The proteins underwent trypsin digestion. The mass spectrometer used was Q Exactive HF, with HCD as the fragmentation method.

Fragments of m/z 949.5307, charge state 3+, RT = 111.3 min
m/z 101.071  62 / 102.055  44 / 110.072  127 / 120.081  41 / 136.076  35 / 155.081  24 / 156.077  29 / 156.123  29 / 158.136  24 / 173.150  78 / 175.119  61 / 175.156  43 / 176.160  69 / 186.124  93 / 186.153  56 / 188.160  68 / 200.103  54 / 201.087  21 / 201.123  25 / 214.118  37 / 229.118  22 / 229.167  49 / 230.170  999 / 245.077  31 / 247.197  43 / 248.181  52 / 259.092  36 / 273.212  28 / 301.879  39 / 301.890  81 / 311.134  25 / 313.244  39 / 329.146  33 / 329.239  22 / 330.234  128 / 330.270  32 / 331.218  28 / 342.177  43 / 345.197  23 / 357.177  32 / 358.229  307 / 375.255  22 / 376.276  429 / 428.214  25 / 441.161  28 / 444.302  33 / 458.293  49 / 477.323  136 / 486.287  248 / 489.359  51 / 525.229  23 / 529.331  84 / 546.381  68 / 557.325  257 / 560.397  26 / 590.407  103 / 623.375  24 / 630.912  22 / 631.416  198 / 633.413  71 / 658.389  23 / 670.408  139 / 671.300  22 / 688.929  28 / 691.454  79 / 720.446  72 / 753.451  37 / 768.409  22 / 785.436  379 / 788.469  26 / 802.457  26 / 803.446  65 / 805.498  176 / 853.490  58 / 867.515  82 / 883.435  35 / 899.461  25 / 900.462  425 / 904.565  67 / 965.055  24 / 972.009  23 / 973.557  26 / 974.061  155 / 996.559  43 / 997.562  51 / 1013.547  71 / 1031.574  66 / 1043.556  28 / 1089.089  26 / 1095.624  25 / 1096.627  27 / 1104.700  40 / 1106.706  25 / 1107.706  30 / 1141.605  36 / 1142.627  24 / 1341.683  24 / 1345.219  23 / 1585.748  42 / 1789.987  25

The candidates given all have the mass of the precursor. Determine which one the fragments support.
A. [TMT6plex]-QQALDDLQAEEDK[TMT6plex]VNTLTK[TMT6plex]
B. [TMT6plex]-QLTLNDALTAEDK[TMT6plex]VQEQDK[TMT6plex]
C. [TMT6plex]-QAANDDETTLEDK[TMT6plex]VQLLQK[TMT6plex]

Candidate A.

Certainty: 99%
Fragment assignments:
| m/z | ion |
|---|---|
| 101.07 | immonium Q |
| 102.06 | immonium E |
| 186.12 | internal-VN-28 |
| 200.10 | internal-QA |
| 201.09 | internal-AE |
| 201.12 | internal-LD-28 |
| 214.12 | internal-VN |
| 229.12 | internal-LD |
| 230.17 | tag ion |
| 245.08 | internal-ED |
| 259.09 | internal-EE |
| 311.13 | internal-QAE-18 |
| 329.15 | internal-QAE |
| 330.23 | a1 |
| 357.18 | internal-DLQ |
| 358.23 | b1 |
| 376.28 | y1 |
| 428.21 | internal-QALD |
| 458.29 | a2 |
| 477.32 | y2 |
| 486.29 | b2 |
| 529.33 | a3 |
| 557.33 | b3 |
| 590.41 | y3 |
| 631.42 | y7^2 |
| 670.41 | b4 |
| 688.93 | y8^2 |
| 691.45 | y4 |
| 753.45 | y9^2 |
| 768.41 | b5-17 |
| 785.44 | b5 |
| 788.47 | y5-17 |
| 805.50 | y5 |
| 853.49 | y11^2 |
| 883.44 | b6-17 |
| 900.46 | b6 |
| 904.57 | y6 |
| 965.06 | y13-18^2 |
| 972.01 | b13^2 |
| 974.06 | y13^2 |
| 1013.55 | b7 |
| 1031.57 | y14^2 |
| 1089.09 | y15^2 |
| 1141.61 | b8 |
| 1341.68 | b10 |
| 1585.75 | b12 |